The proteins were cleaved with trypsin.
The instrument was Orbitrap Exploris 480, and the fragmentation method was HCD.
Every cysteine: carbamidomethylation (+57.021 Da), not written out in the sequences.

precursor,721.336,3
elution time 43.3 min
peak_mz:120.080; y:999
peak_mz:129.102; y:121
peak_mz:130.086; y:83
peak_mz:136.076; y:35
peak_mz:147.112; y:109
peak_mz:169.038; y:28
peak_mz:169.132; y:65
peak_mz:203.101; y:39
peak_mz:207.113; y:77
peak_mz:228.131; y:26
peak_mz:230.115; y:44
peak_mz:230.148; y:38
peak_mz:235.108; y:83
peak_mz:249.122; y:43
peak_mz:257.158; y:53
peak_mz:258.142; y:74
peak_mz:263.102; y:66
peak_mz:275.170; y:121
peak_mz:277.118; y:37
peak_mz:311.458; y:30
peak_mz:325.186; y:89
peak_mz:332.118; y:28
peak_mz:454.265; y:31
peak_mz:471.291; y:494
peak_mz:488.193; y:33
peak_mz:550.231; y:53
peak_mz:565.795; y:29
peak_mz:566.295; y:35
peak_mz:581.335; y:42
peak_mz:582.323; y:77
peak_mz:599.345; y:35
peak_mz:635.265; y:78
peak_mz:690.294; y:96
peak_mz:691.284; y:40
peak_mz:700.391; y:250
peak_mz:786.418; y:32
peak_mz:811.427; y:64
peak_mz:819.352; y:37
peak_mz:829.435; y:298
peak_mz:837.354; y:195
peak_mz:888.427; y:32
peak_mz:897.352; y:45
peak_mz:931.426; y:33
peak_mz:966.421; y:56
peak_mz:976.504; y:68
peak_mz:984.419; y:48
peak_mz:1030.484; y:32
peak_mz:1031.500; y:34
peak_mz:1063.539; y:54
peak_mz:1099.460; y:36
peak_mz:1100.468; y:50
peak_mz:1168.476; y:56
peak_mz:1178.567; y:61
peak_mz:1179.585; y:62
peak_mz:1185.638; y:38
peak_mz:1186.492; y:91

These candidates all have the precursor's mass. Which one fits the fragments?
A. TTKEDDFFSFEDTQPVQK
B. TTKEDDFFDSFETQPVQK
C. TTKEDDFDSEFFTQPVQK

B, which is TTKEDDFFDSFETQPVQK. The matched b and y ions number 10 for A, 16 for B and 9 for C.

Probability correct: 0.99
Matched peaks: 120.080 [Imm-F], 129.102 [y1-H2O], 130.086 [y1-NH3], 147.112 [y1], 203.101 [b2], 207.113 [internal-SF-CO], 228.131 [internal-VQ], 230.115 [internal-TQ], 230.148 [internal-TK], 235.108 [internal-SF], 249.122 [internal-FE-CO], 257.158 [y2-H2O], 258.142 [y2-NH3], 263.102 [internal-DF], 275.170 [y2], 277.118 [internal-FE], 325.186 [internal-QPV], 454.265 [y4-NH3], 471.291 [y4], 488.193 [internal-KEDD], 550.231 [b9++], 582.323 [y5-NH3], 599.345 [y5], 690.294 [b6], 700.391 [y6], 811.427 [y7-H2O], 819.352 [b7-H2O], 829.435 [y7], 837.354 [b7], 966.421 [b8-H2O], 976.504 [y8], 984.419 [b8], 1063.539 [y9], 1099.460 [b9], 1168.476 [b10-H2O], 1178.567 [y10], 1186.492 [b10]